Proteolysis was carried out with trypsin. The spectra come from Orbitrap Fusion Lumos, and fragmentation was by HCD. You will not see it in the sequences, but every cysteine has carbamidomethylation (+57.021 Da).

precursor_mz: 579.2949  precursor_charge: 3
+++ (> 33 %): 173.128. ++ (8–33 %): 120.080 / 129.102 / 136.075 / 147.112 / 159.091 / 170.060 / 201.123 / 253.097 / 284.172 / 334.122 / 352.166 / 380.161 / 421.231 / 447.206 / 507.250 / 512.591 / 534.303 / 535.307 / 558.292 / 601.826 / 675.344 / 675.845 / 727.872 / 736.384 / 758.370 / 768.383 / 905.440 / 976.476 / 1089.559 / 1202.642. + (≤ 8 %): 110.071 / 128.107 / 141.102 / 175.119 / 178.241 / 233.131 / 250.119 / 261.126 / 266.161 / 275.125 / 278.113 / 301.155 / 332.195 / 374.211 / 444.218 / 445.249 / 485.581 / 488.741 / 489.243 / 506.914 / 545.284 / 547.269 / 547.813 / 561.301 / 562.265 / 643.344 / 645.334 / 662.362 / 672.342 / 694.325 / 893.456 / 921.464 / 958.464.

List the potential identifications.
* TVWM(ox)LLAFAEHHHK, probability 99%

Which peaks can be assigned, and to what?
| m/z | ion |
|---|---|
| 110.071 | H immonium |
| 120.080 | F immonium |
| 129.102 | y1-H2O |
| 147.112 | y1 |
| 159.091 | W immonium |
| 173.128 | a2 |
| 201.123 | b2 |
| 233.131 | internal M(ox)L-CO |
| 261.126 | internal M(ox)L |
| 266.161 | y2-H2O |
| 275.125 | internal HH |
| 284.172 | y2 |
| 332.195 | internal LAF |
| 334.122 | internal WM(ox) |
| 374.211 | internal M(ox)LL |
| 421.231 | y3 |
| 444.218 | y7-H2O²⁺ |
| 445.249 | internal M(ox)LLA |
| 447.206 | internal WM(ox)L |
| 488.741 | y8²⁺ |
| 489.243 | y8²⁺ iso1 |
| 512.591 | y12³⁺ |
| 545.284 | y9²⁺ |
| 558.292 | y4 |
| 601.826 | y10²⁺ |
| 643.344 | y11-CH4SO²⁺ |
| 675.344 | y11²⁺ |
| 675.845 | y11²⁺ iso1 |
| 736.384 | y12-CH4SO²⁺ |
| 758.370 | y6 |
| 768.383 | y12²⁺ |
| 905.440 | y7 |
| 958.464 | y8-H2O |
| 976.476 | y8 |
| 1089.559 | y9 |
| 1202.642 | y10 |